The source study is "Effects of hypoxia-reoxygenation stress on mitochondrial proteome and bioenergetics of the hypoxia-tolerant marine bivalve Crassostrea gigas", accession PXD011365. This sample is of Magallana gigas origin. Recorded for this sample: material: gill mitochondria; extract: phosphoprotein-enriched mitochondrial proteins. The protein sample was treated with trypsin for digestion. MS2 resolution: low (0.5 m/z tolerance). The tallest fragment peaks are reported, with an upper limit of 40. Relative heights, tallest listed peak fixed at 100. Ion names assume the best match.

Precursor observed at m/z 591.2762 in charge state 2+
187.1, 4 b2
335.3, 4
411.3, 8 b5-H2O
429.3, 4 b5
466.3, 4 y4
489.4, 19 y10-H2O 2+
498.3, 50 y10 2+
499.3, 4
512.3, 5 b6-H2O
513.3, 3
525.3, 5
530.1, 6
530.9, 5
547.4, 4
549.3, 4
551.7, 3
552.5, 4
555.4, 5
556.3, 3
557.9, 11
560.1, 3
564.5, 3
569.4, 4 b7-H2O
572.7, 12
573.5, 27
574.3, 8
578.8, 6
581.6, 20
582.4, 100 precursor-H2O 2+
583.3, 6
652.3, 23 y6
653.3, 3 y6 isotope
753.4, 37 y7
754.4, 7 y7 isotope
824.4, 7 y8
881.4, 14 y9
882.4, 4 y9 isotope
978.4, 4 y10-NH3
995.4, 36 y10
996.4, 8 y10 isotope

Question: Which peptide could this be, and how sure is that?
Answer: SVNGATGEMTSK
P(correct): 99%

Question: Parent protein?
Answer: PID domain-containing protein (A0A8W8K5I0), residues 144 to 155; the same sequence is also encoded elsewhere (other genes: 1).